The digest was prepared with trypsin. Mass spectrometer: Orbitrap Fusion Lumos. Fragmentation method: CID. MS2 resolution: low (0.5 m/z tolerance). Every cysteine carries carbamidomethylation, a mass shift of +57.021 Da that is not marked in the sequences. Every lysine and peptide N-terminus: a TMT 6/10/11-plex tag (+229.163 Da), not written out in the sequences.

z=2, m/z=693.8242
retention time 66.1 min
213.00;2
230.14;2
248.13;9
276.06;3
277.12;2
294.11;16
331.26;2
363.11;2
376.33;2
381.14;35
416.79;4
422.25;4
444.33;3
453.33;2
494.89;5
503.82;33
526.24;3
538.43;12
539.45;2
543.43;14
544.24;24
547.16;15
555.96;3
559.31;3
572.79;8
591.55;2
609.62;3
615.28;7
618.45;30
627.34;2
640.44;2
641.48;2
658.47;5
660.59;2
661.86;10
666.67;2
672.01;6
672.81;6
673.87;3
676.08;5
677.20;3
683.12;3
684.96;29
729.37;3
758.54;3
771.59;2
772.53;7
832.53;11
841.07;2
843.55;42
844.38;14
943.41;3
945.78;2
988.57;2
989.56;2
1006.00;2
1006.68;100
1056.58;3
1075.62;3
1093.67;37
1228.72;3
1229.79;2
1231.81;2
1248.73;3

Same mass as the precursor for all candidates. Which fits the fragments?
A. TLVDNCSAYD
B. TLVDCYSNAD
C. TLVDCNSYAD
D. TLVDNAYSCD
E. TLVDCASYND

D, TLVDNAYSCD. Matched b and y ions by option: 10 for A, 8 for B, 8 for C, 15 for D and 9 for E.

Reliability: 0.99
Matched peaks:
- 276.06: y2-18
- 294.11: y2
- 331.26: b1
- 381.14: y3
- 444.33: b2
- 526.24: y4-18
- 543.43: b3
- 544.24: y4
- 615.28: y5
- 640.44: b4-18
- 658.47: b4
- 684.96: parent-18(2+)
- 729.37: y6
- 772.53: b5
- 843.55: b6
- 844.38: y7
- 943.41: y8
- 988.57: b7-18
- 989.56: b7-17
- 1006.68: b7
- 1056.58: y9
- 1075.62: b8-18
- 1093.67: b8